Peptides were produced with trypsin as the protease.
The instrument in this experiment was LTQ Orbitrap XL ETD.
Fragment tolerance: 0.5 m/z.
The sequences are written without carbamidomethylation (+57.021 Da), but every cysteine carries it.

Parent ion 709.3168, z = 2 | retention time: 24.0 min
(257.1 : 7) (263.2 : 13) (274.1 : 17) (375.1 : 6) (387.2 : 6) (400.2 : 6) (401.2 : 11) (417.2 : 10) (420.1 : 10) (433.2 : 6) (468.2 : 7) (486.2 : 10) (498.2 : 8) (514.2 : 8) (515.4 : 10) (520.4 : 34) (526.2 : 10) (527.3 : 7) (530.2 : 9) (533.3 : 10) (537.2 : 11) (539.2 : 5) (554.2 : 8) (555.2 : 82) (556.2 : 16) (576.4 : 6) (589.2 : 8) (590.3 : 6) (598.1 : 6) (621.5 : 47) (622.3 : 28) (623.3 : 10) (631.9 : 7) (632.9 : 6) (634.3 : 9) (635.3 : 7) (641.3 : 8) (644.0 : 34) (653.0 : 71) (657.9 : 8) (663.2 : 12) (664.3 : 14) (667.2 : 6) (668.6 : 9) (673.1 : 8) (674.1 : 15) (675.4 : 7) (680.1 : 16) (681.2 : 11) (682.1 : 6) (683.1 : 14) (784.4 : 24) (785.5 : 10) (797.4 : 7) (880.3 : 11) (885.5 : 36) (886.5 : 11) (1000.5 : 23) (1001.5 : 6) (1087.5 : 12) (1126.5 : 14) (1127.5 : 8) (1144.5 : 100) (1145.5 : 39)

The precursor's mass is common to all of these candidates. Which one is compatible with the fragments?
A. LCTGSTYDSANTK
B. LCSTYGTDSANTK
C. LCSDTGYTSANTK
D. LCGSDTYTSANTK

D (LCGSDTYTSANTK).

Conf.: 0.99
Explained peaks: 1144.5 is y11, 653.0 is y12^2, 621.5 is y6, 1145.5 is y11 iso1, 885.5 is y8, 644.0 is y12-18^2, 520.4 is y5, 784.4 is y7, 1000.5 is y9, 274.1 is b2, 1126.5 is y11-18, 1087.5 is y10, 880.3 is b8-18, 886.5 is y8 iso1, 785.5 is y7 iso1, 533.3 is b5, 515.4 is b5-18, 634.3 is b6, 797.4 is b7, 433.2 is y4, 400.2 is b4-18, 1001.5 is y9 iso1